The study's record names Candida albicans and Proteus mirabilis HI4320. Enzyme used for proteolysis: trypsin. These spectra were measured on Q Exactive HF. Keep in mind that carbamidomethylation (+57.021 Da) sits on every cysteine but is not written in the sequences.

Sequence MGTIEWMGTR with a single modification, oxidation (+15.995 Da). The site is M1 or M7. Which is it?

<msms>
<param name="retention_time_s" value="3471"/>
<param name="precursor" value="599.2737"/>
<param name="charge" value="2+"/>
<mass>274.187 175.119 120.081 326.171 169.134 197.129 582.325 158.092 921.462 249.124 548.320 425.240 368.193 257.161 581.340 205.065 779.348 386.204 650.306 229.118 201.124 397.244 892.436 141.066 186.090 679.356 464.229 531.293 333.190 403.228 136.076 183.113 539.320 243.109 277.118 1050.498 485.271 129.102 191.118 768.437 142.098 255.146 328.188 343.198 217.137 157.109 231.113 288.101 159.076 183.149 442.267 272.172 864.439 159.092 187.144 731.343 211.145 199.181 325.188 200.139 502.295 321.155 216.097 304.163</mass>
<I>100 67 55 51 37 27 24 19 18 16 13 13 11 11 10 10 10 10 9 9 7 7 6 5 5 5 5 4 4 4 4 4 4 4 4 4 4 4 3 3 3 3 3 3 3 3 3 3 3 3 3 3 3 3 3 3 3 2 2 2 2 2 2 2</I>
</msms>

The modification is on M1: M[Oxidation]GTIEWMGTR. There is a fit between b2 at 205.065, y5 at 650.306 and y6 at 779.348 and M1, and none between b2 at 205.065, y5 at 650.306 and y6 at 779.348 and M7.

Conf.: near certain, 99%
Interpreted peaks:
| m/z | ion |
|---|---|
| 175.12 | y1 +R |
| 333.19 | y3 +GT |
| 464.23 | y4 +M |
| 650.31 | y5 +W |
| 779.35 | y6 +E |
| 892.44 | y7 +I |
| 1050.50 | y9 +GT |
| 205.07 | b2 +M[Oxidation]G |
| 157.11 | y1-H2O |
| 158.09 | y1-NH3 |
| 141.07 | b2-CH4SO |
| 288.10 | b3-H2O |
| 159.09 | immonium W |